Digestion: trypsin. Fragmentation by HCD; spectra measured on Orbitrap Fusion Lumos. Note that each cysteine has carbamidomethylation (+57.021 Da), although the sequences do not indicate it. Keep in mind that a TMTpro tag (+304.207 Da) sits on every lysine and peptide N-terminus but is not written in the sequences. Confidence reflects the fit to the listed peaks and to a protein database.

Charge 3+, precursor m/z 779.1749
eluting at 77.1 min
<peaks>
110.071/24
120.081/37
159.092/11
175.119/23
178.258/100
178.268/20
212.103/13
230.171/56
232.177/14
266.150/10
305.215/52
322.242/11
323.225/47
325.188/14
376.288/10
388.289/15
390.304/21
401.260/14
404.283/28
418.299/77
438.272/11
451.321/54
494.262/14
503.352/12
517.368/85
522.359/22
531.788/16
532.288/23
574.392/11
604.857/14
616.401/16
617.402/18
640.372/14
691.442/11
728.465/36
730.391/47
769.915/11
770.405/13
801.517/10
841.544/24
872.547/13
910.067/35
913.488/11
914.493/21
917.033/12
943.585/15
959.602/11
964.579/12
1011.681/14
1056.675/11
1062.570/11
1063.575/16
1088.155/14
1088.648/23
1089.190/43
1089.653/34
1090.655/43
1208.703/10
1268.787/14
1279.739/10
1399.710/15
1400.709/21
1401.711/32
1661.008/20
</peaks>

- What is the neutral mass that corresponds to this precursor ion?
  Evaluating 3 × (m/z − 1.00728) gives 2334.503 Da.

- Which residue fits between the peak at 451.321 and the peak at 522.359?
  For a gap of 71.038, the match is alanine (A), with residue mass 71.037.

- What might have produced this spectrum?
    IVPNILLEQGKAK, 90%

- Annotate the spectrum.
  y1 451.321; y2 522.359; y4 1011.681; y6 1268.787; y7++ 691.442; y11++ 910.067; y12++ 959.602; b1 418.299; b2 517.368; b4 728.465; b5 841.544; a1 390.304; int. PNI 325.188; int. PNIL 438.272; tag ion 305.215

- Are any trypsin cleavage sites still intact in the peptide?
  missed=1; after K11.